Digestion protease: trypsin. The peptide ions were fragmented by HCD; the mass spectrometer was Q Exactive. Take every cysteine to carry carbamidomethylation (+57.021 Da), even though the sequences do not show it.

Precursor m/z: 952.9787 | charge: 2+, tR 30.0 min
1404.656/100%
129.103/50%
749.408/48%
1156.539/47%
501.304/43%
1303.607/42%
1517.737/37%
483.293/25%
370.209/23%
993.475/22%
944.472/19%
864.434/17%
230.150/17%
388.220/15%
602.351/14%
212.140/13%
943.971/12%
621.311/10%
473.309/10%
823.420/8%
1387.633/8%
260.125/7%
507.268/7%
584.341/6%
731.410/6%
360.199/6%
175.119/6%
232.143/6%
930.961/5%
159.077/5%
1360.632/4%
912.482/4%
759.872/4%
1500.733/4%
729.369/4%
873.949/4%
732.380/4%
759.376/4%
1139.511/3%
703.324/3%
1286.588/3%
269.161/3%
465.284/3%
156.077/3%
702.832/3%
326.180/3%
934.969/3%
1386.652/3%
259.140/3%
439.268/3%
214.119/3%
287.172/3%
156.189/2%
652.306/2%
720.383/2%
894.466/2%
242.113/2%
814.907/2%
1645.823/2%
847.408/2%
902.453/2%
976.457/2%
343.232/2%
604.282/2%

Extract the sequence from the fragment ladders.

A neutral mass of 1903.943 Da follows from the precursor at m/z 952.9787 with charge 2+.

y series | from C-terminus | start H2O + H+ (19.018):
y1 175.119: +156.101 = R
y2 232.143: +57.024 = G
y3 360.199: +128.056 = Q
y4 507.268: +147.069 = F
y5 621.311: +114.043 = N
y7 864.434: +243.123 = a gap that could be D + K, or R + S
y8 993.475: +129.041 = E
y10 1303.607: +310.132 = a gap that could be F + Y
y11 1404.656: +101.049 = T
y12 1517.737: +113.081 = L/I
y13 1645.823: +128.086 = K
What is left from the last y ion to MH+: 259.13 = a gap that could be K + M

b ions: N-terminus first, starting mass one proton (1.007):
b2 159.077: +158.070 = a gap that could be A + S, or G + T
b3 260.125: +101.048 = T
b4 388.220: +128.095 = K
b5 501.304: +113.084 = L/I
b6 602.351: +101.047 = T
b8 912.482: +310.131 = a gap that could be F + Y

From these steps alone: [158.070]TKLT[310.131]E[243.123]NFQGR. Leu and Ile weigh the same, so both are written L.

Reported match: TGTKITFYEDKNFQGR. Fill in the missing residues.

Gap 158.070 -> TG (158.069)
Gap 310.131 -> FY (310.132)
Gap 243.123 -> DK (243.122)
Total: 1903.943 Da calculated, 1903.943 Da from the precursor.

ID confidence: 0.99
Ion assignments:
159.077 b2
175.119 y1
212.140 internal TK-H2O
230.150 internal TK
232.143 y2
242.113 b3-H2O
260.125 b3
269.161 internal GTK-H2O
287.172 internal GTK
343.232 internal TKI
360.199 y3
370.209 b4-H2O
388.220 b4
473.309 a5
483.293 b5-H2O
501.304 b5
507.268 y4
584.341 b6-H2O
602.351 b6
604.282 y5-NH3
621.311 y5
652.306 y10++
702.832 y11++
731.410 b7-H2O
759.376 y12++
759.872 y12++ 13C
814.907 y13-NH3++
823.420 y13++
847.408 y7-NH3
864.434 y7
873.949 y14++
894.466 b8-H2O
902.453 y15++
912.482 b8
943.971 parent-H2O++
944.472 parent-NH3++
976.457 y8-NH3
993.475 y8
1286.588 y10-NH3
1303.607 y10
1386.652 y11-H2O
1387.633 y11-NH3
1404.656 y11
1517.737 y12
1645.823 y13